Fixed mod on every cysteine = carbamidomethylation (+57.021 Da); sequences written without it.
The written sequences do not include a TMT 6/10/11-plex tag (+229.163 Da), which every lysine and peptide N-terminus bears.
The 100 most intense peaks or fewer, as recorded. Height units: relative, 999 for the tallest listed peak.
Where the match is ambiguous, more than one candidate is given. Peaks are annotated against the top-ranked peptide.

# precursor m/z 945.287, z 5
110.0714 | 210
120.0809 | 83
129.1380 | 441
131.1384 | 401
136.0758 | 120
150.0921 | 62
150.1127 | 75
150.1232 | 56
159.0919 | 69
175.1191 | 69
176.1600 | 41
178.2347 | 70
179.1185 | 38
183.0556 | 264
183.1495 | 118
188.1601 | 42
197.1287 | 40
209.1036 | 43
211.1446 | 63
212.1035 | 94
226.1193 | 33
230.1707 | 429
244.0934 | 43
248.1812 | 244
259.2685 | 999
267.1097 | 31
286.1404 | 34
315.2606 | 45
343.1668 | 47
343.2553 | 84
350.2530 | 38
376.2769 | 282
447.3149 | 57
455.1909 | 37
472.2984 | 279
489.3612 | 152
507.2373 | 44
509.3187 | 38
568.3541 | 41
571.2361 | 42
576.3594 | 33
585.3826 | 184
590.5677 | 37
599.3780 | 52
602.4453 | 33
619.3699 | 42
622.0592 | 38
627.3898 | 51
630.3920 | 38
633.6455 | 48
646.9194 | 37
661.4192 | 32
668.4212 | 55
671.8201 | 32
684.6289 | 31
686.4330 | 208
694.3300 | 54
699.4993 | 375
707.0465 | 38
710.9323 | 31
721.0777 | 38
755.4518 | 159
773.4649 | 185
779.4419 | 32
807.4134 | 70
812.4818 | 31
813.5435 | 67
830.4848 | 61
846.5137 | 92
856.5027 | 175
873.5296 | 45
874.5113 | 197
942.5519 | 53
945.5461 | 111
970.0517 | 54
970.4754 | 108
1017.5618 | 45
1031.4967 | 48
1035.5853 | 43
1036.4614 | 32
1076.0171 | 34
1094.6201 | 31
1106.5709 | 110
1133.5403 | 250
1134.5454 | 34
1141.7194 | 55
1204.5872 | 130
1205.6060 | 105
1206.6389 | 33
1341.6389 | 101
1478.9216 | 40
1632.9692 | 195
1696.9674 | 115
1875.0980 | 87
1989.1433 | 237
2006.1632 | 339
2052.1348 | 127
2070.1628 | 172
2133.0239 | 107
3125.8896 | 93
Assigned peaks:
- 175.1191: y1
- 694.3300: y5
- 807.4134: y6
- 970.4754: y7
- 1133.5403: y8
- 1204.5872: y9
- 1341.6389: y10
- 343.2553: b1
- 472.2984: b2
- 585.3826: b3
- 686.4330: b4
- 773.4649: b5
- 874.5113: b6
- 668.4212: b4-H2O
- 755.4518: b5-H2O
- 856.5027: b6-H2O
- 315.2606: a1
- 846.5137: a6
- 286.1404: int. STP
- 110.0714: imm. H
- 136.0758: imm. Y
- 159.0919: imm. W
- 230.1707: whole tag
- 129.1380: reporter
- 131.1384: reporter
- 1134.5454: y8 isotope
Proposed peptide: LEITSTPN[Deamidated]QDSPLSEGKTPILGLDVWEHAYYLNYQNR isolated at M+1
Chance of being right: 0.55
Also possible: LEITSTPNQ[Deamidated]DSPLSEGKTPILGLDVWEHAYYLNYQNR isolated at M+1 (prob. 0.20); LEITSTPN[Deamidated]Q[Deamidated]DSPLSEGKTPILGLDVWEHAYYLNYQNR (prob. 0.10)
A deamidated peptide is hard to tell from a heavier isotope of the unmodified one.
From protein: Superoxide dismutase [Mn] (sodA, P54375)
Position in protein: 141-177
Taxon: Bacillus subtilis
Observed mass: 4721.399 Da (M+1 peak)

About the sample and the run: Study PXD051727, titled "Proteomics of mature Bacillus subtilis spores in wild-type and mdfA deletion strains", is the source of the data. The sample was sourced from Bacillus subtilis PY79. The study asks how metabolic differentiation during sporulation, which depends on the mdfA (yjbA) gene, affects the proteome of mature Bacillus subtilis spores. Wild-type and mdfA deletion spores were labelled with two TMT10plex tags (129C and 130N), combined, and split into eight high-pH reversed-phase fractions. Conditions of this sample: strain: PY79; material: mature spores; extract: high pH reversed-phase peptide fraction; fraction: 6. Enzymatic digestion was performed using trypsin. These spectra were measured on Orbitrap Fusion.